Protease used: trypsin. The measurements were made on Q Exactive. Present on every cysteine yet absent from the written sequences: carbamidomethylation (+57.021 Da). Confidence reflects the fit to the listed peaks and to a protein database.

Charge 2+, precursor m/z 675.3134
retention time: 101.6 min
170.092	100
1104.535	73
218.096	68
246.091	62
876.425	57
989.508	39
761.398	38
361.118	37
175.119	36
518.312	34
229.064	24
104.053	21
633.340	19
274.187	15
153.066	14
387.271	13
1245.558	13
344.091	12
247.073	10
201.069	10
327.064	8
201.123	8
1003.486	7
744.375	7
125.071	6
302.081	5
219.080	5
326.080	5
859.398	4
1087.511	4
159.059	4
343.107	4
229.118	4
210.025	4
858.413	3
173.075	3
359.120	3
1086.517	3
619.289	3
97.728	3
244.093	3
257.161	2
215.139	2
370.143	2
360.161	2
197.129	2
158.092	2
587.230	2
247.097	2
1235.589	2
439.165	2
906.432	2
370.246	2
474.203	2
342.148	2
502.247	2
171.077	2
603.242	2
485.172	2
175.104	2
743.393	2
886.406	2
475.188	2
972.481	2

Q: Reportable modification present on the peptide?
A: None to report.

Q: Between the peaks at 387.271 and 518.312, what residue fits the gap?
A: That is a gap of 131.041, so it matches methionine (M) (residue mass 131.040).

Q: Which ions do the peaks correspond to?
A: 175.119 -> y1; 274.187 -> y2; 387.271 -> y3; 518.312 -> y4; 633.340 -> y5; 761.398 -> y6; 876.425 -> y7; 989.508 -> y8; 1104.535 -> y9; 246.091 -> b2; 361.118 -> b3; 474.203 -> b4; 158.092 -> y1-NH3; 257.161 -> y2-NH3; 370.246 -> y3-NH3; 743.393 -> y6-H2O; 744.375 -> y6-NH3; 858.413 -> y7-H2O; 859.398 -> y7-NH3; 972.481 -> y8-NH3; 1086.517 -> y9-H2O; 1087.511 -> y9-NH3; 229.064 -> b2-NH3; 343.107 -> b3-H2O; 344.091 -> b3-NH3; 218.096 -> a2; 201.123 -> internal DL-CO; 219.080 -> internal MD-CO; 229.118 -> internal DL; 244.093 -> internal DQ; 247.073 -> internal MD; 359.120 -> internal DQD; 360.161 -> internal MDL; 475.188 -> internal MDLD; 104.053 -> imm. M

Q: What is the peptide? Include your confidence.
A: NMDLDQDMLVR
Estimated confidence: 99%

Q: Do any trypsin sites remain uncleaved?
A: No missed sites.

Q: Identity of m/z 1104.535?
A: Ion: y9. m/z: 1104.535. Corresponds to the last 9 residues (DLDQDMLVR), charge 1+.

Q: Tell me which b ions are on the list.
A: b2, b3 and b4.

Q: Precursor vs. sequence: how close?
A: With a calculated m/z of 675.3130, the error comes to +0.5 ppm.